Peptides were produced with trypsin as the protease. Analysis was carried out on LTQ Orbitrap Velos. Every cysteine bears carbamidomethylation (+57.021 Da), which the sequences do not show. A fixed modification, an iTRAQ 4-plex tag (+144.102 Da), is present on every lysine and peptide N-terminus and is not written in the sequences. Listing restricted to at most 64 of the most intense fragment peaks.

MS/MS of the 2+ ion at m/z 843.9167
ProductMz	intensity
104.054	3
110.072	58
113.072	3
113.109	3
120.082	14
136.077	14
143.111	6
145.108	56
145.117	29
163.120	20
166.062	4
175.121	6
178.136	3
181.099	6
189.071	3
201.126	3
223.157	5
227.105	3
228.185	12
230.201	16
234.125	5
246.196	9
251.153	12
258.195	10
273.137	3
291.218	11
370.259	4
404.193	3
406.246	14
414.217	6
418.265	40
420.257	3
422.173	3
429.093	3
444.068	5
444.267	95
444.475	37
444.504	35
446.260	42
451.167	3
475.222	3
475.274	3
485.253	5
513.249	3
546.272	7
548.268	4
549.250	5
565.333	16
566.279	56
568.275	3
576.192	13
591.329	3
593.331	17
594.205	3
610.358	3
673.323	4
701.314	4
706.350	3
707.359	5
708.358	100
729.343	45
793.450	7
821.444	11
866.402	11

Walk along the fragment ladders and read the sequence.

Precursor neutral mass is 1685.819 Da (m/z 843.9167, charge state 2+).

y series, read from the C-terminus, starting from water plus a proton (19.018):
y1 291.218: +272.200 = K(+144.10)
y2 406.246: +115.028 = D
y3 566.279: +160.033 = C(+57.02)
y4 729.343: +163.064 = Y
y5 866.402: +137.059 = H
From the final y ion to the full peptide (MH+): 820.42 = an open gap

Take a proton (1.007) as the start and read the b series from the N-terminus:
b1 258.195: +257.188 = L/I with the terminal +144.10
b3 446.260: +188.065 = maybe G + M, or S + T; order not shown
b4 593.331: +147.071 = F
b5 708.358: +115.027 = D
b6 821.444: +113.086 = L/I

That gives L[gap 188.065]FDLHYCDK; these steps do not settle the rest. Leu and Ile weigh the same, so both are written L.

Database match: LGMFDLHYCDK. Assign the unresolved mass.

188.065 = GM (calculated 188.062)
Peptide mass: 1685.815 Da (calculated).

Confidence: 0.99
Ion assignments: 291.22: y1 | 406.25: y2 | 566.28: y3 | 729.34: y4 | 866.40: y5 | 258.20: b1 | 446.26: b3 | 593.33: b4 | 708.36: b5 | 821.44: b6 | 548.27: y3-H2O | 549.25: y3-NH3 | 230.20: a1 | 418.27: a3 | 565.33: a4 | 793.45: a6 | 189.07: int(GM) | 223.16: int(LH-CO) | 251.15: int(LH) | 414.22: int(LHY) | 451.17: int(GMFD) | 513.25: int(FDLH) | 576.19: int(HYCD) | 104.05: imm. M | 110.07: imm. H | 120.08: imm. F | 136.08: imm. Y | 145.11: cleaved tag